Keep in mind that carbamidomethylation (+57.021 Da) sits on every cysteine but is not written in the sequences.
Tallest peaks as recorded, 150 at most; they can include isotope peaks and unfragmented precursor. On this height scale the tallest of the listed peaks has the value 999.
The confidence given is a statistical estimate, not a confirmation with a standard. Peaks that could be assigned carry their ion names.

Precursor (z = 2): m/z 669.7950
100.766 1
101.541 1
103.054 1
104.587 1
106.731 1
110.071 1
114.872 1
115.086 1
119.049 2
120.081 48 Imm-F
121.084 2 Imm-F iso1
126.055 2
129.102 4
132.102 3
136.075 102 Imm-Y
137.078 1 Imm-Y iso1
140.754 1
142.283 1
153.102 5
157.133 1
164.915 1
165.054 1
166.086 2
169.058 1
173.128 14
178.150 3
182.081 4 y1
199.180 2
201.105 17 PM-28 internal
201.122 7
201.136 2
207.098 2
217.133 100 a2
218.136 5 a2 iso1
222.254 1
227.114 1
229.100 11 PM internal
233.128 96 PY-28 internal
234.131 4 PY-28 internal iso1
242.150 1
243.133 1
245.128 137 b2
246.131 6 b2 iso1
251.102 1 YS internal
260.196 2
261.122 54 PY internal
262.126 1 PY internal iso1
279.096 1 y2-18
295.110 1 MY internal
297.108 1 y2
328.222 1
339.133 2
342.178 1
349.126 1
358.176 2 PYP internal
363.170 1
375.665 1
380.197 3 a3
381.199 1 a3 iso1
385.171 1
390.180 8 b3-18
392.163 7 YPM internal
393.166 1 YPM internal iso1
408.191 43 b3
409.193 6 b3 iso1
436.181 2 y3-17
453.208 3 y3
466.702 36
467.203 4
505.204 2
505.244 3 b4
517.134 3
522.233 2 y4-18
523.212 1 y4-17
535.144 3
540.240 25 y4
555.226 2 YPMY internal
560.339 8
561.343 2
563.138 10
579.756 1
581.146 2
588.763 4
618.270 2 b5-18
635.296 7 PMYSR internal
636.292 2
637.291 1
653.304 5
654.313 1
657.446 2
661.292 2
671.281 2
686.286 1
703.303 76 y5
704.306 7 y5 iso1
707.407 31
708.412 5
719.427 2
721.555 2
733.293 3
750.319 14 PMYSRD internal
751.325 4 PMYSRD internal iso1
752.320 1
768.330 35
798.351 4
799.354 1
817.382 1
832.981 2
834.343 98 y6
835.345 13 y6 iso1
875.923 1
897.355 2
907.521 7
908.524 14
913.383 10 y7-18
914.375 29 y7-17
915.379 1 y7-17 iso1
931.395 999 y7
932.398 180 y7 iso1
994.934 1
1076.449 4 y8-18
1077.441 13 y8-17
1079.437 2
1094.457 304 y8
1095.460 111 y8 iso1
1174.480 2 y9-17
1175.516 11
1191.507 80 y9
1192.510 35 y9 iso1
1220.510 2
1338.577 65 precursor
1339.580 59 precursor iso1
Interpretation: FPYPMYSRDY (0.99)
Modified residues: none
Protein: StAR-related lipid transfer protein 7, mitochondrial (STARD7, Q9NQZ5)
Position in protein: 219-228

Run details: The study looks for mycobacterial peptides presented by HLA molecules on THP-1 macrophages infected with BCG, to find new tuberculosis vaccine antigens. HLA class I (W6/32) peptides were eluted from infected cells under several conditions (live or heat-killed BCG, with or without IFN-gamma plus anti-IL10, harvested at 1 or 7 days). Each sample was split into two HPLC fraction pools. These peptides were analyzed without prior protease digestion. Note that the instrument was Orbitrap Fusion Lumos.